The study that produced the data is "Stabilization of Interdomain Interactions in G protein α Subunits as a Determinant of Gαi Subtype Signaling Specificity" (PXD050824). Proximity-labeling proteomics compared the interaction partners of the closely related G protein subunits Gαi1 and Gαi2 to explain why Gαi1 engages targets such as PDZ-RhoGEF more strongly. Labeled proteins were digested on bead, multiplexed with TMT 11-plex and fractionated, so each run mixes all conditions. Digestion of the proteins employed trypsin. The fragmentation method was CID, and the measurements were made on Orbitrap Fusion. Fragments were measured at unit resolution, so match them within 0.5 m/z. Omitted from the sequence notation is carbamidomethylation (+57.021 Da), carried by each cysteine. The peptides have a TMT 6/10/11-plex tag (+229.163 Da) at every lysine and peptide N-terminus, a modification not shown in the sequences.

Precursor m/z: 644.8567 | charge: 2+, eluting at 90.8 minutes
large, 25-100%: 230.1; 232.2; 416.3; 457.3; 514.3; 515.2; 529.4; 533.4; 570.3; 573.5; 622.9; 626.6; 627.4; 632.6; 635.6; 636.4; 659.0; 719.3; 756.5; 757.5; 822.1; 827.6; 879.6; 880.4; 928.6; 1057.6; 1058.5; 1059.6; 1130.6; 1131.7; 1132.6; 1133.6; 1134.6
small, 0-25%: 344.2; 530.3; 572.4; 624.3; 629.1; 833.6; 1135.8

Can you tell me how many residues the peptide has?
A total of 11 residues.

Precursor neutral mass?
Applying (m/z − 1.00728) × 2 yields 1287.699 Da.

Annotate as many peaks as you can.
ion	m/z
y2	232.2
y5	533.4
y7	719.3
b2	344.2
b3	457.3
b4	570.3
b5	627.4
b6	756.5
b7	827.6
b8	928.6
b9	1057.6
parent-H2O^2	635.6
b6 M+1	757.5
b9 M+1	1058.5

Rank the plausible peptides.
GGLLGEATEGR [very strong]

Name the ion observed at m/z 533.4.
m/z 533.4 is due to y5, that is, the last 5 residues (ATEGR), charge 1+.